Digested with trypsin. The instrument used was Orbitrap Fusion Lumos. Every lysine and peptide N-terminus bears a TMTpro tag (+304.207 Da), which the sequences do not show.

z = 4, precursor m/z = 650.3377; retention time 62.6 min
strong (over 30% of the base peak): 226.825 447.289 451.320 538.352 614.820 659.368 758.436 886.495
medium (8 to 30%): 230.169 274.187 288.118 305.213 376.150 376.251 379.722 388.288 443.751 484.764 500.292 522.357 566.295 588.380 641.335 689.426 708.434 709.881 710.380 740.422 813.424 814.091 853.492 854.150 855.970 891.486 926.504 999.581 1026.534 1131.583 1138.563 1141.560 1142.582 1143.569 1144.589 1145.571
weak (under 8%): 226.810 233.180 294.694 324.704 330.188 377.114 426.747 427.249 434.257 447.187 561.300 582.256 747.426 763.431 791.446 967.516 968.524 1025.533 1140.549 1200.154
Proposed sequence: AAPDVQLLM[Oxidation]NDSQNDQSK
How sure: very likely
Modifications: oxidation on M9 | Mass error: -1.4 ppm | Bonds covered: 8 of 17 | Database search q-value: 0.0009
Assignments: 305.213 intact tag, 324.704 y3-H2O++, 376.251 b1+, 377.114 internal-M[Oxidation]ND, 447.289 b2+, 451.320 y1+, 538.352 y2+, 659.368 b4+, 740.422 b5-H2O+, 758.436 b5+, 763.431 y4-H2O+, 886.495 b6+, 999.581 b7+